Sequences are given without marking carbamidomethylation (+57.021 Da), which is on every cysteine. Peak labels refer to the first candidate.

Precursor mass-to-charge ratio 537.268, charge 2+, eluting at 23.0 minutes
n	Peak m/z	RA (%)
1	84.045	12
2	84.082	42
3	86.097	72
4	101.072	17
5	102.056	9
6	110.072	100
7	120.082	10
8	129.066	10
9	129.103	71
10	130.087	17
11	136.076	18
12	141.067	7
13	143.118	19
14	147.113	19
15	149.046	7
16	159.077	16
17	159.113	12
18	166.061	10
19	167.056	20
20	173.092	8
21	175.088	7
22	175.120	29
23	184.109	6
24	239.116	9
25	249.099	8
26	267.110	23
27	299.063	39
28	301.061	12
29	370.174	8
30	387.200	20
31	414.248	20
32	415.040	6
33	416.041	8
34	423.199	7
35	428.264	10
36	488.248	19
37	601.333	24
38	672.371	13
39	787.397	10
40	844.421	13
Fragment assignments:
m/z 175.120: y1
m/z 387.200: y3
m/z 488.248: y4
m/z 601.333: y5
m/z 672.371: y6
m/z 787.397: y7
m/z 844.421: y8
m/z 129.066: b2
m/z 370.174: y3-17
m/z 101.072: a2
m/z 86.097: imm(L/I)
Proposed sequence: GATGN(deam)ALTPDR
Reliability: 99%
Alternatives: none close
Elemental formula: C43H72N14O18
Calculated monoisotopic mass: 1072.5149 Da
Explained intensity: 30%
Bond coverage: 8 of 10
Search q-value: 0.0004
Protein match: Strongly similar to cd1 nitrite reductase NirS (nirS, Q1Q4F5)
Organism: Kuenenia stuttgartiensis
Observed mass: 1072.521 Da
Residues the ladder does not order: G1-A2, P9-D10

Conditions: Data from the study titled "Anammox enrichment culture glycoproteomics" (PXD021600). The study's record names Candidatus Kuenenia stuttgartensis and Candidatus Brocadia sapporoensis. Bead-beating lysis, TCA precipitation, reduction/alkylation, trypsin digestion, HLB desalting, optional ZIC glycopeptide enrichment or in-gel digestion; nanoLC C18 on Q Exactive Plus, DDA top10 (MS2 17K or 140K resolution). Recorded for this sample: material: enrichment culture biomass. Proteins were proteolysed with trypsin. Precursor fragmentation: HCD.